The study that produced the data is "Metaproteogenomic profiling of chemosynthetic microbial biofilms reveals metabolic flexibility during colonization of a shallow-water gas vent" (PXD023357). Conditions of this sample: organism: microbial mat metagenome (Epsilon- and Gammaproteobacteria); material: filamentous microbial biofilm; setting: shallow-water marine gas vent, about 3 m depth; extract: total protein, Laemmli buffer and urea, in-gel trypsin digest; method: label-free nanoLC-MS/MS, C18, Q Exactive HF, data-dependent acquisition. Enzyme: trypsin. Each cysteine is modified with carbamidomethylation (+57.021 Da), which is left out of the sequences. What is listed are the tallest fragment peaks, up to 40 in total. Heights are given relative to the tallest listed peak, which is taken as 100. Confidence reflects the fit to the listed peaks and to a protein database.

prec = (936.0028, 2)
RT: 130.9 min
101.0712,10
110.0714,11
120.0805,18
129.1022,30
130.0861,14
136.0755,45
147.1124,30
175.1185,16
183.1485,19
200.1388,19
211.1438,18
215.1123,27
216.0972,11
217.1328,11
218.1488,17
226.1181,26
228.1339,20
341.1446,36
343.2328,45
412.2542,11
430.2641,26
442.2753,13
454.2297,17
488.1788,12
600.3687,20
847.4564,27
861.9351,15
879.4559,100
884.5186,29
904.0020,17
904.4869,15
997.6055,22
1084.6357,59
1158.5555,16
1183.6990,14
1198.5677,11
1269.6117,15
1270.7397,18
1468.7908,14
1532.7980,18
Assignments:
y1+	147.1124
y3+	343.2328
y4+	430.2641
y6+	600.3687
y9+	884.5186
y10+	997.6055
y11+	1084.6357
y12+	1183.6990
y13+	1270.7397
y15+	1532.7980
y17++	879.4559
b2+	211.1438
b4+	454.2297
b11+	1158.5555
y1-H2O+	129.1022
y1-NH3+	130.0861
y4-H2O+	412.2542
y15-CH4SO+	1468.7908
y17-CH4SO++	847.4564
a2+	183.1485
p-CH4SO++	904.0020
int NL-CO	200.1388
int PQ	226.1181
int NL	228.1339
int PQD	341.1446
int PQDM(ox)	488.1788
imm. Q	101.0712
Ranked matches:
#1 IPQDM(ox)SVSLGNLGLSPVK [very high, 99%]
Formula: C81H139N21O27S | Intensity explained: 75% | Backbone bonds with an ion: 14 of 17 | Observed mass: 1869.991 Da | Stretches of unproven order: G10-N11, G13-L14, P16-V17